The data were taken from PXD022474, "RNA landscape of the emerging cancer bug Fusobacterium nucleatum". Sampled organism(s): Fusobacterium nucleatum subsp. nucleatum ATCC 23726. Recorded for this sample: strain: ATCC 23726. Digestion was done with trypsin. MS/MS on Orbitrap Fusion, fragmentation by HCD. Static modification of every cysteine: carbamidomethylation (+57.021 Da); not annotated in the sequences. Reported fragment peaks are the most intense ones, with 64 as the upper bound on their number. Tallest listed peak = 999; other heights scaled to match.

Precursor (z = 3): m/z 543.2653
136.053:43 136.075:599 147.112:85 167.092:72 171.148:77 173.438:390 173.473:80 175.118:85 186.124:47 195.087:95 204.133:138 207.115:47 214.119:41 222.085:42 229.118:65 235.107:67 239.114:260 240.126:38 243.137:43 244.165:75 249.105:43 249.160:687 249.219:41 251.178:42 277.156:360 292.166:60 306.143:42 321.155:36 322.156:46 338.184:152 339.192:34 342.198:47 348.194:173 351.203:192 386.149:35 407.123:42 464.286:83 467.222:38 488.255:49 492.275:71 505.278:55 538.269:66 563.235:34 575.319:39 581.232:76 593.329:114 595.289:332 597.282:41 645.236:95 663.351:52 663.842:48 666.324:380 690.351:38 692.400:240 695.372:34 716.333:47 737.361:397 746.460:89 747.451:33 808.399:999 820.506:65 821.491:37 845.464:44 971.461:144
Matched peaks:
147.112 → y1 +K
204.133 → y2 +G
351.203 → y3 +F
464.286 → y4 +I
593.329 → y5 +E
692.400 → y6 +V
820.506 → y7 +K
492.275 → y8^2+ +Y
239.114 → b2 +TH
386.149 → b3 +M[Oxidation]
222.085 → b4^2+ +G
645.236 → b6 +SD
186.124 → y2-H2O
575.319 → y5-H2O
338.184 → y6-NH3^2+
581.232 → b6-CH4SO
407.123 → internal M[Oxidation]GSD
136.075 → Imm-Y
Best hit: THM[Oxidation]GSDYKVEIFGK (confidence 0.99)
Elemental formula: C72H110N18O23S | Monoisotopic mass: 1626.7712 Da | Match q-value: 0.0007 | Taxon: Fusobacterium nucleatum | Precursor neutral mass: 1626.774 Da
Probably co-isolated: LYAAAGAEYR, 2+, precursor 542.78. Ions: y1 175.118, b2 277.156, b3 348.194, y3 467.222, y6 666.324, y7 737.361, y8 808.399, y9 971.461